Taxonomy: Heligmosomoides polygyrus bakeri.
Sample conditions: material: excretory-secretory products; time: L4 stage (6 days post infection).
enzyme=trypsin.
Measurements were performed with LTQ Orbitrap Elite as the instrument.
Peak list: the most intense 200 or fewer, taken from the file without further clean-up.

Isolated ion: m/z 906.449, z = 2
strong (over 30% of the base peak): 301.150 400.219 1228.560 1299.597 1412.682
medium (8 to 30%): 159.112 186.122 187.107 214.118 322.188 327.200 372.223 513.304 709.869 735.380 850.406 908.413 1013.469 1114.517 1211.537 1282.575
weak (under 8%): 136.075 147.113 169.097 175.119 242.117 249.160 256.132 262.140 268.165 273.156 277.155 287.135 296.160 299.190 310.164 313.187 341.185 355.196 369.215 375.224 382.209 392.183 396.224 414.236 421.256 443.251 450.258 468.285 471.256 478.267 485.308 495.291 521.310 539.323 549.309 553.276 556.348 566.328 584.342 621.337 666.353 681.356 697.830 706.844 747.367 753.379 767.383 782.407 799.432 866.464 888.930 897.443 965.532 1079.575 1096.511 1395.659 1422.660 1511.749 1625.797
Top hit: SVNVLANTYDNEAVFR
Probability: 0.99
Elemental formula: C79H122N22O27; Explained intensity: 85%; Backbone bonds with an ion: 13 of 15; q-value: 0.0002; Observed mass: 1810.883 Da; Peptide ends: one end was not made by the enzyme; Residues whose order the peaks leave open: S1-V2, E12-A13
Fragment matches:
301.150,b3
1299.597,y11
400.219,b4
1228.560,y10
1412.682,y12
372.223,a4
214.118,internal-VN
186.122,internal-VN-CO
1013.469,y8
1114.517,y9
187.107,b2
322.188,y2
159.112,a2
1282.575,y11-NH3
513.304,b5
850.406,y7
735.380,y6
1211.537,y10-NH3
1395.659,y12-NH3
495.291,b5-H2O
175.119,y1
584.342,b6
382.209,b4-H2O
421.256,y3
485.308,a5
566.328,b6-H2O
1511.749,y13
313.187,internal-VNV
897.443,precursor-H2O++
621.337,y5
136.075,imm. Y
799.432,b8
1625.797,y14
782.407,b8-NH3
556.348,a6
706.844,y12++
169.097,b2-H2O
1096.511,y9-H2O
681.356,b7-NH3
747.367,y13-H2O++
273.156,a3
287.135,internal-ANT